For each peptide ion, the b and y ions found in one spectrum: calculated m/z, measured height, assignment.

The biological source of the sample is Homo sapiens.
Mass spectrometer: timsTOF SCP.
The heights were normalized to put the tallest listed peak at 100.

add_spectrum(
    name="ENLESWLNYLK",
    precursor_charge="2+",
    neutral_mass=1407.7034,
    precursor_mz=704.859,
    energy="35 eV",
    productMz=[357.177,423.260,537.303,650.387,759.331,836.466,923.499,1052.541,1165.625],
    intensity=[70,100,62,68,36,44,63,46,44],
    annotation=["b3","y3","y4","y5","b6","y6","y7","y8","y9"]
)

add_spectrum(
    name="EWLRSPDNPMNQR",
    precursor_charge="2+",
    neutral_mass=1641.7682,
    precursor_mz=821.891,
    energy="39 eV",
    productMz=[316.129,585.314,645.314,759.357,884.426,1058.468],
    intensity=[77,72,24,100,54,64],
    annotation=["b2","b4","y5","y6","b7","y9"]
)

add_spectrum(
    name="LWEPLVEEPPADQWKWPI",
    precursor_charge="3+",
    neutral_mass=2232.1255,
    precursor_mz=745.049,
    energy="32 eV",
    productMz=[300.171,415.234,429.213,619.322,639.350,854.441,867.461,967.488,972.494,996.504,1060.528,1140.584,1237.636,1366.679],
    intensity=[71,35,53,100,40,63,65,41,59,7,93,56,35,30],
    annotation=["b2","y3","b3","y10^2+","b5","y14^2+","b7","y16^2+","y7","b8","y17^2+","y9","y10","y11"]
)

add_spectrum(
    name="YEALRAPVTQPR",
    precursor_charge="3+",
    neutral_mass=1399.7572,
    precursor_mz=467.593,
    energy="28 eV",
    productMz=[251.143,272.172,317.171,364.150,401.216,477.234,501.274,501.278,519.314,554.833,565.304,600.346,619.354,633.336,697.399,704.373,768.436,801.425],
    intensity=[32,20,18,24,58,30,41,47,20,100,22,21,49,17,15,3,13,6],
    annotation=["y4^2+","y2","b5^2+","b3","b7^2+","b4","b9^2+","y4","y9^2+","y10^2+","b10^2+","y5","y11^2+","b5","y6","b6","y7","b7"]
)

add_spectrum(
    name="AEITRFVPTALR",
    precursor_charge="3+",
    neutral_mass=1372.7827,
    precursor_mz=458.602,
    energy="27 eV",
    productMz=[359.240,460.288,530.817,557.341,571.320,587.359,651.880,718.388,817.457],
    intensity=[63,63,54,81,66,100,78,53,22],
    annotation=["y3","y4","y9^2+","y5","b5","y10^2+","y11^2+","b6","b7"]
)

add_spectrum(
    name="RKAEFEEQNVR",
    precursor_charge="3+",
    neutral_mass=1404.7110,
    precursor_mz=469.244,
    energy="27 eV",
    productMz=[274.187,316.679,356.240,388.230,445.722,485.283,516.289,616.307,632.352,645.331,761.394,774.374,890.437],
    intensity=[35,58,66,62,74,76,100,42,58,62,42,76,49],
    annotation=["y2","b5^2+","b3","y3","b7^2+","b4","y4","b10^2+","b5","y5","b6","y6","b7"]
)